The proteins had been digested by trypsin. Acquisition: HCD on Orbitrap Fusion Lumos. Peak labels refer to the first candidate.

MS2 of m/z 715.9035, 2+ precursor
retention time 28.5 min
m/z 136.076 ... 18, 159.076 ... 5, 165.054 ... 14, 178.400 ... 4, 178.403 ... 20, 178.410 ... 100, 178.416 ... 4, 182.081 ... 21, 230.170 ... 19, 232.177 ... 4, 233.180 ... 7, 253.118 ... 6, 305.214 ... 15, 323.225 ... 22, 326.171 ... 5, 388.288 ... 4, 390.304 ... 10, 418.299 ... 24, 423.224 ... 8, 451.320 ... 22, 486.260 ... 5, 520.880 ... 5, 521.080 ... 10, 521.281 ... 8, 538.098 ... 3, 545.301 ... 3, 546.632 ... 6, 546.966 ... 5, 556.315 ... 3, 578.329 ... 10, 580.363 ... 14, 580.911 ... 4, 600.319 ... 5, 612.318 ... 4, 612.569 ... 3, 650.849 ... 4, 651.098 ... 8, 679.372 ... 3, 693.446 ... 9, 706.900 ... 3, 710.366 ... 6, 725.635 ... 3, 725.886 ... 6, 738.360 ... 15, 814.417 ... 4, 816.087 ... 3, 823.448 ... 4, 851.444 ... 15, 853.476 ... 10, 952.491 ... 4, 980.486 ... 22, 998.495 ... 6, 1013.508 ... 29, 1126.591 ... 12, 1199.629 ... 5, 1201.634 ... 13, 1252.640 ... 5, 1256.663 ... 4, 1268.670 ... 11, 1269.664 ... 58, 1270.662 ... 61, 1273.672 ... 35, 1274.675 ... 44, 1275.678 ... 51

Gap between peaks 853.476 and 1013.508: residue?
Between the peaks lies a gap of 160.032, matching cysteine (C) with carbamidomethylation, for which the residue mass is 160.031.

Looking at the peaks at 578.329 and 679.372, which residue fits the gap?
The observed gap, 101.043, agrees with the residue mass of threonine (T), 101.048.

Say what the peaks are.
intact tag: 305.214
a1: 390.304
b1: 418.299
y1: 451.320
b2: 578.329
b3: 679.372
parent-18^2+: 706.900
y5: 853.476
a6: 952.491
b6: 980.486
y6: 1013.508

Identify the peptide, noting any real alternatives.
1. [+304.2071]-IC[+57.0215]TPM[+15.9949]GK[+304.2071], 90%

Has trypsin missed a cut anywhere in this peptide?
Missed sites: 0.

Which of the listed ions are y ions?
y1, y5 and y6.